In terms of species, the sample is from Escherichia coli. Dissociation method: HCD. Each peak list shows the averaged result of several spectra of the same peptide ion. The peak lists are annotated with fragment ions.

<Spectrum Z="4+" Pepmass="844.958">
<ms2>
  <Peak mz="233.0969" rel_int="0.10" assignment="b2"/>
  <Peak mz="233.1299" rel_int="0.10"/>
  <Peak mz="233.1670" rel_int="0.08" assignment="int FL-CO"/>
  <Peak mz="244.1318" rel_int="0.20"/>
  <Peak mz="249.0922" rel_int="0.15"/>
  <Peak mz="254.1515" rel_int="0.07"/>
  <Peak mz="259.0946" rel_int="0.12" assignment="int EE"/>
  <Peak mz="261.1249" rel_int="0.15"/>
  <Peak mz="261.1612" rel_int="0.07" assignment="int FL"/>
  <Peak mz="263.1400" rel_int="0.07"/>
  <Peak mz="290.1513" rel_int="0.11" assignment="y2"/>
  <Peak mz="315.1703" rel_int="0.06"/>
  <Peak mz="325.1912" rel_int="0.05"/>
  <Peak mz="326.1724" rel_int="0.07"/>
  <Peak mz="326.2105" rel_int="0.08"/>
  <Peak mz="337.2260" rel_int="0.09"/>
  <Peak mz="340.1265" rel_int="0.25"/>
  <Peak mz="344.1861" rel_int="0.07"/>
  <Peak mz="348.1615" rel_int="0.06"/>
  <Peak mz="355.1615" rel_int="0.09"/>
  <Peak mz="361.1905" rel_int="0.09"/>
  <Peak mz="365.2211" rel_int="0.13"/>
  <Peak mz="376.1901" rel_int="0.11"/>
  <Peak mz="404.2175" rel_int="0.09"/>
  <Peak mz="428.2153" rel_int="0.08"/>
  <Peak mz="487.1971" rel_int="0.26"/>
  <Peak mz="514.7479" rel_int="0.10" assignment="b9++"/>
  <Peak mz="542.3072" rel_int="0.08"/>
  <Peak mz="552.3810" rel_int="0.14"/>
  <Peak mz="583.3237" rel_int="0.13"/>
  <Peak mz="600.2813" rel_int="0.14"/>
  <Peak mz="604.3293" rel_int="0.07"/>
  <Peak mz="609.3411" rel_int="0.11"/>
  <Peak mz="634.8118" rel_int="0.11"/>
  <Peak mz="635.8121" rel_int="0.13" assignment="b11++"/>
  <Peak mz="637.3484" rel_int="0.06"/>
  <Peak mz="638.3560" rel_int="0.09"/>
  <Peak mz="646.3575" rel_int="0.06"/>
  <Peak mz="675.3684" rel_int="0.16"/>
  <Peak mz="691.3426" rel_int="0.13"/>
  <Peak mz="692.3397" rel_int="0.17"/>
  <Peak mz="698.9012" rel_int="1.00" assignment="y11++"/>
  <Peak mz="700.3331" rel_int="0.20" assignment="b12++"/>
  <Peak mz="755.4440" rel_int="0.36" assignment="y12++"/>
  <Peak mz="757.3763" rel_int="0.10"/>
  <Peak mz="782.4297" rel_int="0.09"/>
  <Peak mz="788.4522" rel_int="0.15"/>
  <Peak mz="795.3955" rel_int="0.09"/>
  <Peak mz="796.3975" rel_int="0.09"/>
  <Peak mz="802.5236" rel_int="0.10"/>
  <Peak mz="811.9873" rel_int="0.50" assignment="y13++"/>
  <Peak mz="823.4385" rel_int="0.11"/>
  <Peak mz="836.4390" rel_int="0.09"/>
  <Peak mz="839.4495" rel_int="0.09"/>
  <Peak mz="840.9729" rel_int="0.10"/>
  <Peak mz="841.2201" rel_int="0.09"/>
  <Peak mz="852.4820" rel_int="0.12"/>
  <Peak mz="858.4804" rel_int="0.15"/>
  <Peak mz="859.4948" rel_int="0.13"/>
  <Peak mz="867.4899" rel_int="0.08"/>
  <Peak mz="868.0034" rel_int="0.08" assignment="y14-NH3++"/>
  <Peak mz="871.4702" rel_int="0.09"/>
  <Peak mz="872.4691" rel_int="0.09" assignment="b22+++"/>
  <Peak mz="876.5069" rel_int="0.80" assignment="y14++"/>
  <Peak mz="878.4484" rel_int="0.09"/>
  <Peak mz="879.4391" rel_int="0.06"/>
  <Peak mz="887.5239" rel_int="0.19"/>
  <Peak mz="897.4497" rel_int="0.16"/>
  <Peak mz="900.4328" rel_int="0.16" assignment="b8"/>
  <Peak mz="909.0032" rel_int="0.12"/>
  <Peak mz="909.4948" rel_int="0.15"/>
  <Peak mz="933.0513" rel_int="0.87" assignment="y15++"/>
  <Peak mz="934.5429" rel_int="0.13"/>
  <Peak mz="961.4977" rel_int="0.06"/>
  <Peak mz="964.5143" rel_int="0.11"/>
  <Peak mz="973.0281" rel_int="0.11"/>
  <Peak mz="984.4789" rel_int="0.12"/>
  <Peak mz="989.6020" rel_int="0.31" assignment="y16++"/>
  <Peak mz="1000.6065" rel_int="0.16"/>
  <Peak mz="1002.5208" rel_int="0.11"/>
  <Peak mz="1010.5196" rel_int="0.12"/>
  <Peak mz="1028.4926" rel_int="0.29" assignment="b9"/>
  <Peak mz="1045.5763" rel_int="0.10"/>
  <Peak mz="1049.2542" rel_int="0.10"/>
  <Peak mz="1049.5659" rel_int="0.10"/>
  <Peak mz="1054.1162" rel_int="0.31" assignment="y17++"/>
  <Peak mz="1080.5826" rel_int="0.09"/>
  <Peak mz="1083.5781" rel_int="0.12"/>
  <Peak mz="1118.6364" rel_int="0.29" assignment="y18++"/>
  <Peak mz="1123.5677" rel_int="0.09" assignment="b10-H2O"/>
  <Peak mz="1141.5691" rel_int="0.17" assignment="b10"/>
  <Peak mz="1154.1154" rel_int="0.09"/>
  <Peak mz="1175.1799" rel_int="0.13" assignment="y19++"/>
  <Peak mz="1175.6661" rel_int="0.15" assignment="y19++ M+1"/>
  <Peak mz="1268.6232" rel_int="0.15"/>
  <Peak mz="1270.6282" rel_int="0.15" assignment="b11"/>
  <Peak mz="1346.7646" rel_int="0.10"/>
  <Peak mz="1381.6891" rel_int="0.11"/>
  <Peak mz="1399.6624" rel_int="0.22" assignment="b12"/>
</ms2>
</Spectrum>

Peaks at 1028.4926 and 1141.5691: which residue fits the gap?
The match is leucine or isoleucine (L/I): gap 113.0765, residue mass 113.0841.

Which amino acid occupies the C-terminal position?
R, that is, arginine.

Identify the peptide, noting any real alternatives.
#1 MTTNTHTLQIEEILELLPHRFPFLLVDR: 99%

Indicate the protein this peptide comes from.
3-hydroxyacyl-[acyl-carrier-protein] dehydratase FabZ (fabZ, P0A6Q6), residues 1 to 28.

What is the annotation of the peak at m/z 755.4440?
m/z 755.4440 represents y12++, namely the last 12 residues (LPHRFPFLLVDR), charge 2+.

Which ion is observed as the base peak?
Peak at m/z 698.9012, assigned y11++: the last 11 residues (PHRFPFLLVDR), charge 2+.